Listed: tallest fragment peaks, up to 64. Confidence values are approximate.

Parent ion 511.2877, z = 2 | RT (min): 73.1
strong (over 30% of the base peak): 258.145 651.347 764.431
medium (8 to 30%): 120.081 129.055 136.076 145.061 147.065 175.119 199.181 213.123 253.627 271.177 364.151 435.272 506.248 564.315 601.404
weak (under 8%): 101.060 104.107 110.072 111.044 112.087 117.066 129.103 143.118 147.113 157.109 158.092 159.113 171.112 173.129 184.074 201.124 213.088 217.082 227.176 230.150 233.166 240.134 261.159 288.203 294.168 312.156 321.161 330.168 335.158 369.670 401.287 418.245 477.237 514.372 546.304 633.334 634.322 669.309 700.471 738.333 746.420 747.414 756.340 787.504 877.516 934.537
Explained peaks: y1 = 175.119, y2 = 288.203, y3 = 435.272, y4 = 564.315, y5 = 651.347, y6 = 764.431, y7 = 877.516, y8 = 934.537, b2 = 145.061, b3 = 258.145, y1-H2O = 157.109, y1-NH3 = 158.092, y2-NH3 = 271.177, y3-NH3 = 418.245, y4-H2O = 546.304, y5-H2O = 633.334, y5-NH3 = 634.322, y6-H2O = 746.420, b3-H2O = 240.134, a2 = 117.066, a3 = 230.150, int. GL-CO = 143.118, int. GL = 171.112, int. LS-CO = 173.129, int. LL-CO = 199.181, int. LS = 201.124, int. SE = 217.082, int. LL = 227.176, int. FL-CO = 233.166, int. FL = 261.159, int. LSE-H2O = 312.156, int. LSE = 330.168, int. SEF = 364.151, int. LSEF = 477.237, imm(R-NH3) = 112.087, imm(F) = 120.081
Suggested sequence: SGLLSEFLR, secure, 99%
Molecular formula: C46H76N12O14
Calculated mass: 1020.5604 Da
Mass error: +0.4 ppm
Matched intensity: 71%
Cleavages seen: 8 of 8
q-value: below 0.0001
Residues whose order the peaks leave open: none

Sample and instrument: Organism of origin: Drosophila melanogaster. The protease used was trypsin. Mass spectrometer Q Exactive, fragmentation HCD.